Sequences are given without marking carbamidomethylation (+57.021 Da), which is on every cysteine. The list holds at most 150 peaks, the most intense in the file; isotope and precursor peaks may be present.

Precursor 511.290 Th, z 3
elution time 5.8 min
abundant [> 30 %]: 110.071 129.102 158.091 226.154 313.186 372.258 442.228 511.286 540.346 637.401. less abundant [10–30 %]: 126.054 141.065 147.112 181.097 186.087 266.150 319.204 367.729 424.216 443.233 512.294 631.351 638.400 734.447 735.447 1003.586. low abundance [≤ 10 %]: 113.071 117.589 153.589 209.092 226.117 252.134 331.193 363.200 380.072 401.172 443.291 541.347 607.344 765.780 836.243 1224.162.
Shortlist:
1) NANTKPTAPPPAPKK: 0.99
Modifications: none
Elemental formula: C68H114N20O20
Calculated monoisotopic mass: 1530.8518 Da
Matched intensity: 54%
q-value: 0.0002
Protein's organism: Nitrospira moscoviensis
Measured neutral mass: 1530.848 Da
Labelled peaks:
y1-H2O 129.102
y1 147.112
a2 158.091
b2 186.087
internal-APP 266.150
y6++ 319.204
internal-APPP 363.200
y7++ 367.729
y3 372.258
b4 401.172
y4 443.291
precursor+++ 511.286
y5 540.346
y5 isotope 541.347
y6 637.401
y6 isotope 638.400
y7 734.447
y7 isotope 735.447
y10 1003.586

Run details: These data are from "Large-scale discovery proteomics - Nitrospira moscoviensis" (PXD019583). Taxonomy: Nitrospira moscoviensis. Proteins were cut into peptides with trypsin. The instrument used was Q Exactive.